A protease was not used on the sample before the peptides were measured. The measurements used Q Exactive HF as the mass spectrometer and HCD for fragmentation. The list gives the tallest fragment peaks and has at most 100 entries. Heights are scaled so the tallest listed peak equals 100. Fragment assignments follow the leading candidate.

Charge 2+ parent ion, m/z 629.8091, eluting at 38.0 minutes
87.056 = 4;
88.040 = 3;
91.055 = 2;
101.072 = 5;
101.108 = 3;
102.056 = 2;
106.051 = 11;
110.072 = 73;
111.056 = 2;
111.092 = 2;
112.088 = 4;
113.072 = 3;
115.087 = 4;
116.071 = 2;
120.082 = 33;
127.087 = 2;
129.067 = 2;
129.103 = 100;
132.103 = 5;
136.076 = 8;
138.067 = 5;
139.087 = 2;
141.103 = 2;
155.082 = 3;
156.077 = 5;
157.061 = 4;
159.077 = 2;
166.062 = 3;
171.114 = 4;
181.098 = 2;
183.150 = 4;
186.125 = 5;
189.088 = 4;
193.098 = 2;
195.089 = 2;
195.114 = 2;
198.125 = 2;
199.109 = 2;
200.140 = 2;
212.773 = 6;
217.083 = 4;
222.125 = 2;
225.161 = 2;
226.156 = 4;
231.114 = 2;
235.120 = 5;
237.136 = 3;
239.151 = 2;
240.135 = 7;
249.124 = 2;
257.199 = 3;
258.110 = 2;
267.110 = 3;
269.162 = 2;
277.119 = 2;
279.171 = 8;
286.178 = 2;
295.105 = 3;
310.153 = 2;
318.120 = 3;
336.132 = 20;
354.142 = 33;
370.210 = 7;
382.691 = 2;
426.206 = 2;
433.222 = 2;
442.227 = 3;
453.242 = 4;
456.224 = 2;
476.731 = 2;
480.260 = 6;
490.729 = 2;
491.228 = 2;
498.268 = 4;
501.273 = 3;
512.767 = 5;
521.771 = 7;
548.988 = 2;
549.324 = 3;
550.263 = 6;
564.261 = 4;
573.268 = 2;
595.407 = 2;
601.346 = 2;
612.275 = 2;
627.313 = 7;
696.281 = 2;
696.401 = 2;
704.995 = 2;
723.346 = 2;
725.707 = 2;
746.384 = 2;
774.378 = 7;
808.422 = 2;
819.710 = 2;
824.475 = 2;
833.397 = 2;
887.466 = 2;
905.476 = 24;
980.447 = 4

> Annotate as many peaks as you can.
132.103 y1, 279.171 y2, 808.422 y7, 905.476 y8, 453.242 y8^2, 521.771 y9^2, 217.083 b2, 354.142 b3, 723.346 b7, 426.206 b8^2, 980.447 b9, 490.729 b9^2, 564.261 b10^2, 887.466 y8-H2O, 512.767 y9-H2O^2, 336.132 b3-H2O, 833.397 b8-H2O, 189.088 a2, 127.087 internal-PG-CO, 155.082 internal-PG, 235.120 internal-HP, 249.124 internal-EF-CO, 258.110 internal-QE, 267.110 internal-EH, 277.119 internal-EF, 370.210 internal-PGSK, 498.268 internal-PGSKQ, 627.313 internal-PGSKQE, 101.072 immonium Q, 101.108 immonium K, 102.056 immonium E, 110.072 immonium H, 120.082 immonium F, 491.228 b9^2 13C

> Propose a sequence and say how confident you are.
SEHPGSKQEFL
Estimated confidence: 99%

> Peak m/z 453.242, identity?
The signal at m/z 453.242 corresponds to y8^2, namely the last 8 residues (PGSKQEFL), charge 2+.

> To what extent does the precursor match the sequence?
m/z calculated: 629.8068. Resulting error: +3.7 ppm.

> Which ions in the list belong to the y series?
y1, y2, y7, y8 and y9.